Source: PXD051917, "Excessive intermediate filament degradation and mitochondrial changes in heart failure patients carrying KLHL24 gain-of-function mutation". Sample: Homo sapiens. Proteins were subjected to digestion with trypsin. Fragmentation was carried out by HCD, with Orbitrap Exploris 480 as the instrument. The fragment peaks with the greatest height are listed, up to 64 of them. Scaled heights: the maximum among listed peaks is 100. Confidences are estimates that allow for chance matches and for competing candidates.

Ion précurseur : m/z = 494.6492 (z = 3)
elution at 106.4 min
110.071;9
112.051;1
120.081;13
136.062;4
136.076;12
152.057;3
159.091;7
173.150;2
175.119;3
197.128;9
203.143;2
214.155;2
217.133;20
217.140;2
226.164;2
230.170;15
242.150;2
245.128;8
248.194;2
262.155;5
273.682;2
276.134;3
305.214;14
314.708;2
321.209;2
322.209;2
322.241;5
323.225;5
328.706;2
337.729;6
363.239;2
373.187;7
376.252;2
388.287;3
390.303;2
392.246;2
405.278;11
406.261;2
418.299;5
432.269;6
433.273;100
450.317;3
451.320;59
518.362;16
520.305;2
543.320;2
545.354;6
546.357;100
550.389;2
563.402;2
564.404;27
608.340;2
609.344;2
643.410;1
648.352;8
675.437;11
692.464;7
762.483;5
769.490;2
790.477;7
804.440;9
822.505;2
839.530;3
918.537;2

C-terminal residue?
Lysine (K)

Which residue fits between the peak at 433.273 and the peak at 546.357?
It works out to 113.084, which fits leucine or isoleucine (L/I) (residue mass 113.084).

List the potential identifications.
{"[+304.2071]-QLPFQLK[+304.2071]": "secure"}

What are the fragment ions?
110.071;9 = unassigned
112.051;1 = unassigned
120.081;13 = imm(F)
136.062;4 = unassigned
136.076;12 = unassigned
152.057;3 = unassigned
159.091;7 = unassigned
173.150;2 = unassigned
175.119;3 = unassigned
197.128;9 = unassigned
203.143;2 = unassigned
214.155;2 = internal QL-CO
217.133;20 = internal PF-CO
217.140;2 = unassigned
226.164;2 = y1++
230.170;15 = unassigned
242.150;2 = internal QL
245.128;8 = internal PF
248.194;2 = unassigned
262.155;5 = unassigned
273.682;2 = unassigned
276.134;3 = internal FQ
305.214;14 = tag ion
314.708;2 = unassigned
321.209;2 = unassigned
322.209;2 = unassigned
322.241;5 = unassigned
323.225;5 = unassigned
328.706;2 = unassigned
337.729;6 = unassigned
363.239;2 = unassigned
373.187;7 = internal PFQ
376.252;2 = unassigned
388.287;3 = unassigned
390.303;2 = unassigned
392.246;2 = unassigned
405.278;11 = a1+
406.261;2 = unassigned
418.299;5 = unassigned
432.269;6 = unassigned
433.273;100 = b1+
450.317;3 = unassigned
451.320;59 = y1+
518.362;16 = a2+
520.305;2 = unassigned
543.320;2 = unassigned
545.354;6 = unassigned
546.357;100 = b2+
550.389;2 = unassigned
563.402;2 = unassigned
564.404;27 = y2+
608.340;2 = unassigned
609.344;2 = unassigned
643.410;1 = b3+
648.352;8 = unassigned
675.437;11 = y3-NH3+
692.464;7 = y3+
762.483;5 = a4+
769.490;2 = unassigned
790.477;7 = b4+
804.440;9 = unassigned
822.505;2 = y4-NH3+
839.530;3 = y4+
918.537;2 = b5+

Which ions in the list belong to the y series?
y1, y2, y3 and y4.

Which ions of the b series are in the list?
b1, b2, b3, b4 and b5.

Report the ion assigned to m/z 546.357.
That's b2+ at m/z 546.357, in other words the first 2 residues (QL), charge 1+.

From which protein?
Zinc finger ZZ-type and EF-hand domain-containing protein 1 (ZZEF1, O43149), residues 2232 to 2238.